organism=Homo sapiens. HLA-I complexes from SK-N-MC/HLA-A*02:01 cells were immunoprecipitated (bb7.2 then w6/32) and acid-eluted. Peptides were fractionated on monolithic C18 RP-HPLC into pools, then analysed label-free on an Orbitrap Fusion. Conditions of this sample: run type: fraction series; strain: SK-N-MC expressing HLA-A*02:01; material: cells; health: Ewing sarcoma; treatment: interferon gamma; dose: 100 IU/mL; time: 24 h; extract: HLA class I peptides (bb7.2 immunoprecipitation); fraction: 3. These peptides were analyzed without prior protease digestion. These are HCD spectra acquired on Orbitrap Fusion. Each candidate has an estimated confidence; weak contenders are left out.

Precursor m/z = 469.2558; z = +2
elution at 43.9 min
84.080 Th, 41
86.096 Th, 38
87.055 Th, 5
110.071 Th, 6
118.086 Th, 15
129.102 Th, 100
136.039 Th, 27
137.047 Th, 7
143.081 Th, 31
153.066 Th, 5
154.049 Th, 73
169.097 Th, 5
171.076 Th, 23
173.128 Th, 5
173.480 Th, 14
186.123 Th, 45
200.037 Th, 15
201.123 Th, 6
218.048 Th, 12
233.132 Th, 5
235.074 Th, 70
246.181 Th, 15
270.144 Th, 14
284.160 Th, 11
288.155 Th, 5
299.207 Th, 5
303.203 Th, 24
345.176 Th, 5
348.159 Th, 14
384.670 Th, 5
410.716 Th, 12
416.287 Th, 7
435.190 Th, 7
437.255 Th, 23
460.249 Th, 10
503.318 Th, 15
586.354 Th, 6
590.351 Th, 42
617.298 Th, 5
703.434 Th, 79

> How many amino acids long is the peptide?
It has 9 residues.

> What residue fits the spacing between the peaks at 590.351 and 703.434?
With a residue mass of 113.084, leucine or isoleucine (L/I) matches the gap of 113.083.

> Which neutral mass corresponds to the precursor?
Mass (neutral) 936.497 Da, computed as (m/z − 1.00728) × 2.

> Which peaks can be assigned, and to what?
118.086  y1 +V
246.181  y2 +K
303.203  y3 +G
416.287  y4 +L
503.318  y5 +S
590.351  y6 +S
703.434  y7 +L
235.074  b2 +SM(ox)
348.159  b3 +L
435.190  b4 +S
410.716  b8(2+)
171.076  b2-CH4SO
284.160  b3-CH4SO
617.298  b6-H2O
437.255  precursor-CH4SO(2+)
460.249  precursor-H2O(2+)
173.128  LS-CO internal
186.123  GK internal
201.123  LS internal
270.144  LSS-H2O internal
288.155  LSS internal
299.207  LGK internal
345.176  SSLG internal
84.080  imm K-NH3
86.096  imm L/I

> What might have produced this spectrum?
SM(ox)LSSLGKV, probability 0.99

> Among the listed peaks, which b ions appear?
b2, b3, b4 and b8.

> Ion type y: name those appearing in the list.
y1, y2, y3, y4, y5, y6 and y7.

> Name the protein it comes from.
Bromodomain-containing protein 9 (BRD9, Q9H8M2), residues 503 to 511.

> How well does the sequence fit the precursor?
The calculated m/z is 469.2548, so the error is +2.2 ppm.